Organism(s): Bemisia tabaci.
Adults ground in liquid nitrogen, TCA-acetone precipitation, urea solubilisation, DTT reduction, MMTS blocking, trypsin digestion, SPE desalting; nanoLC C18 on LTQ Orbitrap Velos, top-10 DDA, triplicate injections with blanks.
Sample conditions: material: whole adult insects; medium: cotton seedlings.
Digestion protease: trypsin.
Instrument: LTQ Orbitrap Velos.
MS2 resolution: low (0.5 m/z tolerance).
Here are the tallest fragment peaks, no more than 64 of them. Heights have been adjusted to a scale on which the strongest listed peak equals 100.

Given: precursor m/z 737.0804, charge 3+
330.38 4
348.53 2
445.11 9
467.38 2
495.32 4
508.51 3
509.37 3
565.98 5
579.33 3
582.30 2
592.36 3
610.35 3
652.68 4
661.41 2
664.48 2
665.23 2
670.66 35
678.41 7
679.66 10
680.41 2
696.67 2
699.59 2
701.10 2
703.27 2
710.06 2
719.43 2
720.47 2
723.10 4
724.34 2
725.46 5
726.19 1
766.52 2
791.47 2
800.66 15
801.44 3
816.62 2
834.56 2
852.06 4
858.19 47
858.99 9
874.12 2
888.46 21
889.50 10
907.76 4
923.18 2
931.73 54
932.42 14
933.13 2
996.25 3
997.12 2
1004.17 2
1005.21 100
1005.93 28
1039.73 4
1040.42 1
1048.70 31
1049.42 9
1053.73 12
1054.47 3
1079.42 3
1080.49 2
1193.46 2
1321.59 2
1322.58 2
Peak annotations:
579.33,y5
678.41,y6 +V
888.46,y8 +PI
445.11,y8^2
565.98,y10^2 +NK
679.66,y12^2 +NL
800.66,y14^2 +LE
858.19,y15^2 +D
931.73,y16^2 +F
1005.21,y17^2 +F
670.66,y17^3
1048.70,y18^2 +S
495.32,b4
610.35,b5 +D
723.10,b6 +L
1079.42,b9 +ENL
1193.46,b10 +N
1321.59,b11 +K
766.52,b13^2 +PI
889.50,y8 iso1
1080.49,b9 iso1
Peptide: LSFFDLENLNKPIVAIFTK
Confidence: 0.99
Mods: none
Monoisotopic mass: 2208.2194 Da
Error: -0.0 ppm
Matched intensity: 69%
From protein: Uncharacterized protein (BEMITA_LOCUS8742, A0A9P0F5M0)
Order taken from the database: N8-L9, P12-I13, A15-K19